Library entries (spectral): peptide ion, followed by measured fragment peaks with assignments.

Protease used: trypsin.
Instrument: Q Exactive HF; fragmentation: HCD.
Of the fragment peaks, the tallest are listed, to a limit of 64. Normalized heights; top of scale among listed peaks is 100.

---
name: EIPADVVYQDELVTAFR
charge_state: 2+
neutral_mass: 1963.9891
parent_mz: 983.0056
mz_array: [136.076, 141.103, 143.118, 147.113, 155.081, 159.092, 169.097, 173.092, 175.119, 197.128, 199.108, 212.104, 213.087, 215.139, 229.118, 254.151, 255.110, 258.143, 284.124, 312.129, 322.186, 339.165, 344.181, 355.198, 383.193, 454.267, 482.265, 494.271, 508.241, 527.260, 527.338, 593.335, 626.286, 706.427, 727.439, 741.346, 835.469, 862.445, 866.454, 927.442, 930.430, 950.496, 1003.095, 1013.518, 1029.595, 1030.122, 1038.124, 1043.605, 1052.117, 1052.588, 1061.538, 1072.514, 1078.557, 1111.560, 1144.529, 1241.618, 1256.641, 1340.690, 1439.747, 1554.776, 1555.757, 1586.838, 1626.804, 1722.858]
intensity_array: [20, 6, 4, 5, 5, 13, 12, 4, 6, 4, 4, 5, 4, 17, 4, 4, 4, 5, 76, 6, 4, 6, 4, 27, 45, 4, 20, 14, 6, 3, 5, 4, 4, 5, 4, 14, 14, 11, 10, 11, 4, 26, 5, 12, 6, 6, 45, 13, 6, 6, 5, 5, 33, 5, 5, 100, 13, 51, 11, 10, 5, 5, 6, 15]
label: ["immonium Y", "internal PA-28", null, null, "internal TA-18", null, "internal PA", "internal TA", "y1", null, null, null, null, "a2", null, null, null, null, "internal PAD", null, "y2", null, null, null, "internal PADV", null, null, "y4", "b5-18", null, null, "y5", null, "y6", null, null, "y7", null, null, null, null, "y8", null, null, null, null, null, null, null, null, "y9-17", null, "y9", null, null, "y10", null, "y11", "y12", "y13", "b14-17", null, "b15-17", "y15"]
Conf.: 0.99

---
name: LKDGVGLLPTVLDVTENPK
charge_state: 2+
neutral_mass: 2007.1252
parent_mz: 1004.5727
mz_array: [155.081, 175.119, 199.108, 201.124, 226.154, 227.102, 229.118, 233.129, 242.186, 244.129, 244.165, 272.124, 323.208, 329.146, 341.183, 344.146, 357.214, 358.209, 380.230, 400.218, 414.236, 442.232, 485.309, 487.248, 513.305, 526.285, 527.317, 566.367, 570.325, 588.297, 623.391, 655.419, 683.408, 687.367, 711.400, 768.500, 778.474, 796.495, 802.398, 882.436, 882.951, 915.481, 918.438, 927.456, 952.485, 953.473, 969.494, 996.561, 1006.525, 1015.541, 1030.612, 1114.557, 1141.545, 1191.564, 1195.630, 1196.626, 1212.647, 1226.649, 1284.602, 1325.737, 1486.765, 1495.833, 1496.841, 1767.938]
intensity_array: [7, 9, 8, 8, 6, 15, 6, 4, 9, 7, 24, 8, 9, 11, 4, 8, 8, 12, 7, 8, 12, 14, 8, 7, 10, 10, 7, 14, 9, 13, 17, 9, 30, 20, 6, 13, 9, 36, 7, 13, 8, 7, 12, 12, 4, 9, 11, 7, 10, 7, 5, 16, 7, 15, 7, 8, 100, 12, 10, 22, 20, 23, 26, 6]
label: [null, null, "internal PT", "internal TV", "y2-18", null, "internal LD", null, "b2", "internal KD", "y2", "internal DGV", null, "internal DGVG", "y3-17", null, "b3", "y3", null, "internal KDGV", "b4", null, "a5", "y4", "b5", "internal PTVLD", null, null, "b6", "y5", null, "a7", "b7", "y6", "y13-17^2", "a8", "b8-18", "b8", "y7", null, null, "y8", null, null, null, null, null, null, null, null, null, null, null, null, "y11-17", "y11-17 M+1", "y11", null, null, "y12", null, "y14", "y14 M+1", null]
Conf.: 0.99

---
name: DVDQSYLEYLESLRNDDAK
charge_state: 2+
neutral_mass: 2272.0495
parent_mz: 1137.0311
mz_array: [159.091, 175.120, 187.108, 215.103, 216.098, 218.150, 227.175, 228.134, 243.134, 244.093, 313.114, 330.129, 333.178, 347.156, 356.218, 406.197, 458.187, 527.208, 528.205, 545.223, 690.275, 701.323, 708.279, 718.338, 803.351, 821.371, 831.434, 864.919, 908.449, 918.463, 963.962, 964.449, 972.478, 1029.491, 1030.482, 1047.507, 1106.506, 1114.491, 1128.539, 1129.020, 1160.591, 1235.542, 1305.615, 1306.632, 1307.601, 1317.633, 1323.656, 1348.639, 1431.673, 1434.698, 1452.689, 1511.685, 1512.734, 1548.737, 1565.782, 1728.851, 1729.833, 1815.871, 1816.882, 1941.873, 1942.906, 2055.943, 2056.900, 2057.931]
intensity_array: [9, 7, 46, 35, 7, 40, 8, 14, 13, 32, 21, 18, 15, 18, 8, 14, 19, 30, 16, 40, 17, 8, 16, 26, 7, 13, 8, 8, 8, 57, 29, 15, 15, 17, 31, 65, 23, 7, 15, 18, 63, 18, 12, 20, 25, 14, 100, 18, 15, 24, 89, 14, 42, 7, 72, 39, 33, 22, 32, 7, 15, 24, 31, 19]
label: [null, null, "a2", "b2", "internal QS", "y2", null, null, "internal LE", "internal DQ", null, "b3", "y3", null, null, "internal YLE", "b4", "b5-18", null, "b5", "b6-18", "y6-17", "b6", "y6", "b7-18", "b7", "y7", "y14^2", "y15^2", "y8", "y16-17^2", null, "y16^2", "y9-18", "y9-17", "y9", null, null, "precursor-17^2", null, "y10", null, null, "y11-17", null, null, "y11", null, null, "y12-18", "y12", null, null, "y13-17", "y13", "y14", null, "y15", "y15 M+1", null, null, "b17", null, null]
Conf.: 0.99

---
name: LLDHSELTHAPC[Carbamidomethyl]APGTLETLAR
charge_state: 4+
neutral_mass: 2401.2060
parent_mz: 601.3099
mz_array: [175.119, 187.144, 197.128, 199.180, 215.139, 228.134, 229.130, 230.096, 238.118, 243.133, 246.156, 253.093, 256.128, 258.090, 323.208, 326.170, 329.127, 354.215, 359.240, 460.287, 470.266, 479.268, 483.203, 509.774, 514.761, 523.768, 552.272, 559.285, 566.225, 571.320, 589.330, 589.964, 616.316, 636.289, 639.306, 642.322, 651.322, 673.830, 677.843, 679.330, 687.826, 695.333, 702.415, 709.346, 723.345, 777.383, 800.381, 802.472, 803.469, 808.413, 841.901, 860.483, 890.463, 891.457, 909.465, 939.530, 957.541, 1018.540, 1019.516, 1028.512, 1046.529, 1099.548, 1117.562, 1445.678]
intensity_array: [22, 11, 6, 11, 12, 7, 10, 8, 24, 5, 16, 6, 7, 19, 7, 8, 26, 5, 19, 79, 9, 10, 5, 7, 6, 17, 5, 28, 6, 27, 100, 9, 5, 5, 7, 17, 6, 13, 15, 5, 31, 10, 29, 9, 37, 7, 11, 6, 9, 9, 18, 18, 6, 16, 17, 14, 8, 5, 7, 5, 14, 5, 37, 7]
label: ["y1", "internal LT-28", "internal LT-18", "a2", "internal LT", null, "y2-17", "internal PC[Carbamidomethyl]-28", "internal PGT-18", "internal EL", "y2", "internal DH", "internal PGT", "internal PC[Carbamidomethyl]", null, null, "internal APC[Carbamidomethyl]", null, "y3", "y4", "y9-18^2", null, "internal PC[Carbamidomethyl]APG", null, "b9-18^2", "b9^2", null, "b10^2", null, "y5-18", "y5", null, null, null, null, null, null, null, null, null, "b12^2", "b6", "y6", null, "b13^2", null, "b15^2", null, "y7", "b7", "b16-18^2", "y8", null, "b8-18", "b8", "y9-18", "y9", null, null, "b9-18", "b9", "b10-18", "b10", "b13"]
Conf.: 0.99

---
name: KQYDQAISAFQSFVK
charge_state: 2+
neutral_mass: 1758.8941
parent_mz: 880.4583
mz_array: [129.102, 130.087, 136.076, 143.118, 147.113, 159.092, 175.119, 183.149, 186.124, 198.088, 198.124, 200.139, 201.123, 226.118, 228.133, 240.134, 242.149, 244.092, 251.150, 257.160, 285.156, 288.203, 385.256, 398.241, 488.253, 535.251, 569.323, 573.237, 651.527, 656.044, 672.736, 679.592, 693.719, 724.523, 731.380, 736.367, 755.403, 757.093, 760.883, 765.469, 766.919, 795.384, 798.390, 799.412, 807.516, 818.444, 829.453, 847.436, 913.478, 1005.499, 1026.556, 1046.518, 1048.540, 1055.528, 1097.590, 1148.605, 1169.649, 1174.569, 1210.620, 1211.622, 1235.593, 1346.633, 1382.708, 1504.737]
intensity_array: [89, 11, 53, 49, 31, 18, 46, 18, 26, 19, 29, 20, 18, 28, 17, 28, 11, 11, 22, 19, 79, 54, 20, 23, 22, 18, 25, 19, 17, 27, 18, 18, 25, 17, 16, 32, 11, 22, 23, 48, 11, 11, 19, 19, 19, 19, 11, 21, 39, 19, 26, 20, 18, 11, 20, 17, 26, 25, 23, 24, 100, 20, 17, 23]
label: ["y1-18", "y1-17", "immonium Y", null, "y1", null, null, null, null, null, null, null, null, null, null, "b2-17", null, null, null, "b2", null, null, null, null, null, "b4", null, null, null, null, null, null, null, null, null, null, "y6", null, null, null, null, null, "b14-18^2", null, null, null, null, "b7", "y8", "b9", "y9", null, null, null, "y10", null, null, null, null, null, null, null, null, null]
Conf.: 0.99